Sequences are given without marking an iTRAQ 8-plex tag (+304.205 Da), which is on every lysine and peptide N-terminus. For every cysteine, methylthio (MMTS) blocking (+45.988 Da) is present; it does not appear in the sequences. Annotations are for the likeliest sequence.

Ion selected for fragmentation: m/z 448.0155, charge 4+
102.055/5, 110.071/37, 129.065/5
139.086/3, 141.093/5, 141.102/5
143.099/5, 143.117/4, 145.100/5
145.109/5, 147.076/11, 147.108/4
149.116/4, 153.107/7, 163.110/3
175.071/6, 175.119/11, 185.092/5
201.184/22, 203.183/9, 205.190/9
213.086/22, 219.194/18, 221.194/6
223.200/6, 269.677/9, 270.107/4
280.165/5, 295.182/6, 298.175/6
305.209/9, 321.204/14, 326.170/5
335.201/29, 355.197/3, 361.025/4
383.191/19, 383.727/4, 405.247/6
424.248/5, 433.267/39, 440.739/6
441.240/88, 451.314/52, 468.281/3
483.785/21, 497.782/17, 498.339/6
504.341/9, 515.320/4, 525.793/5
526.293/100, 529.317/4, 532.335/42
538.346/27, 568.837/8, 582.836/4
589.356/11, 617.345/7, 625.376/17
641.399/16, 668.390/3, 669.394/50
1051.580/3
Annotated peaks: [(451.314, "y1 +K"), (538.346, "y2 +S"), (269.677, "y2^2"), (625.376, "y3 +S"), (433.267, "b1 +Q"), (532.335, "b2 +V"), (669.394, "b3 +H"), (335.201, "b3^2"), (383.727, "b4^2 +P"), (441.240, "b5^2 +D"), (497.782, "b6^2 +I"), (1051.580, "b7 +G"), (526.293, "b7^2"), (582.836, "b8^2 +I"), (617.345, "b9-H2O^2"), (504.341, "a2"), (641.399, "a3"), (147.076, "int SS-CO"), (175.071, "int SS"), (185.092, "int PD-CO"), (213.086, "int PD"), (326.170, "int PDI"), (383.191, "int PDIG"), (110.071, "immonium H"), (305.209, "tag ion")]
Putative IDs: {"QVHPDIGISSK": "99%"}
Elemental formula: C65[13C]14H133N21[15N]2O23
Monoisotopic mass: 1788.0355 Da
Error: -1.5 ppm
Bonds covered: 10 of 10
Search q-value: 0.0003
Measured neutral mass: 1788.033 Da

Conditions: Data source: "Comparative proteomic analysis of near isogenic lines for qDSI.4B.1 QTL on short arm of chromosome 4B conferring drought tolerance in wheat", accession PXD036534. The origin of the sample is Triticum aestivum. For digestion, trypsin was used. Acquisition was done on Q Exactive HF.